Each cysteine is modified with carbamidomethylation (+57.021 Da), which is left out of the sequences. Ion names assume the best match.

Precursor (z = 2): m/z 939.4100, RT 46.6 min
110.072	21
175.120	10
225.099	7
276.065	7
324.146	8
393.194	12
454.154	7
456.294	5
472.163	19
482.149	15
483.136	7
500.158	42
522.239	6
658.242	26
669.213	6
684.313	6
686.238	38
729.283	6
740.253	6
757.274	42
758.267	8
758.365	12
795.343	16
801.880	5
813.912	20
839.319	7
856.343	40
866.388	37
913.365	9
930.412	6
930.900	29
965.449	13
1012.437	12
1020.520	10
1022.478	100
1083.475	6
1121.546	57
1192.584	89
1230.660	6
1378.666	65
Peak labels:
175.120,y1 +R
393.194,y3 +MS
522.239,y4 +E
795.343,y6 +SW
866.388,y7 +A
965.449,y8 +V
1022.478,y9 +G
1121.546,y10 +V
1192.584,y11 +A
1378.666,y12 +W
758.365,y13++ +H
801.880,y14++ +S
276.065,b2 +N[+0.9840]C
500.158,b4 +SH
686.238,b5 +W
757.274,b6 +A
856.343,b7 +V
913.365,b8 +G
1012.437,b9 +V
1083.475,b10 +A
482.149,b4-H2O
483.136,b4-NH3
669.213,b5-NH3
740.253,b6-NH3
839.319,b7-NH3
472.163,a4
658.242,a5
729.283,a6
930.412,precursor-H2O++
930.900,precursor-NH3++
225.099,int SH
324.146,int HW
110.072,H immonium
Proposed peptides:
1. N[+0.9840]CSHWAVGVASWEMSR - 99%
Modifications: deamidation on N1
Chemical formula: C80H116N24O25S2
Error: +3.7 ppm
Matched intensity: 93%
Taxon: Homo sapiens
Observed mass: 1876.805 Da
Residues whose order the peaks leave open: N1-C2, S11-W12, M14-S15

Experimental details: Organism(s): Homo sapiens. The peptides result from digestion with trypsin. Fragmentation method: HCD.